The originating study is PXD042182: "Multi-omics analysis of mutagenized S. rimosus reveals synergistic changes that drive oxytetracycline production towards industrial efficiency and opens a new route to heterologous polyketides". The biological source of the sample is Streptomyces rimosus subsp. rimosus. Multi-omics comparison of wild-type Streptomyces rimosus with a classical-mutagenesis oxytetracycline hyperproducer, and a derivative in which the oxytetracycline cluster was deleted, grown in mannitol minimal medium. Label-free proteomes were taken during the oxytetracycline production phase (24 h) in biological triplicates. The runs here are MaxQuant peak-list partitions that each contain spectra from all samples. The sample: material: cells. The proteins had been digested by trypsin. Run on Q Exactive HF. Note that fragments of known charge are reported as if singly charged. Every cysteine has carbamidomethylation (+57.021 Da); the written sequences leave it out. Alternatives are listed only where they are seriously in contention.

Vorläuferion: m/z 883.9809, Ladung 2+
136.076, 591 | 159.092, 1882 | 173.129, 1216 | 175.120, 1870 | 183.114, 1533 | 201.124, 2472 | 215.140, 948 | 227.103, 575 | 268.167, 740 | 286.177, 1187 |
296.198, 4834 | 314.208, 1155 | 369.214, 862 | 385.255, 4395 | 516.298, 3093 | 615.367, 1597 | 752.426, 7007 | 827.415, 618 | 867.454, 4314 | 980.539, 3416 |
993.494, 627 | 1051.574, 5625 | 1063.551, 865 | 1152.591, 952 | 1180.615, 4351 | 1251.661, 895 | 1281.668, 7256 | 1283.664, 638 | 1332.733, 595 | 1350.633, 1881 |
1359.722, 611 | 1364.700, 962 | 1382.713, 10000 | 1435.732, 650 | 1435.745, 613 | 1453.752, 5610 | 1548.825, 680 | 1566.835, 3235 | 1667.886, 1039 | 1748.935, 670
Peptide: VTLATTEAIDHVMPLR
Match confidence: almost certain, 99%
Monoisotopic mass: 1765.9397 Da | Bond coverage: 13 of 15 | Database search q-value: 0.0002 | Measured neutral mass: 1765.947 Da | Order taken from the database: A4-T5, P14-L15
Annotated peaks: 175.120 -> y(1); 385.255 -> y(3); 516.298 -> y(4); 615.367 -> y(5); 752.426 -> y(6); 867.454 -> y(7); 980.539 -> y(8); 1051.574 -> y(9); 1180.615 -> y(10); 1281.668 -> y(11); 1453.752 -> y(13); 1566.835 -> y(14); 1667.886 -> y(15); 201.124 -> b(2); 314.208 -> b(3); 1152.591 -> b(11); 1251.661 -> b(12); 1382.713 -> b(13); 1435.732 -> y(13)-H2O; 1548.825 -> y(14)-H2O; 183.114 -> b(2)-H2O; 296.198 -> b(3)-H2O; 1364.700 -> b(13)-H2O; 173.129 -> a(2); 215.140 -> internal TL; 268.167 -> internal TLA-H2O; 286.177 -> internal TLA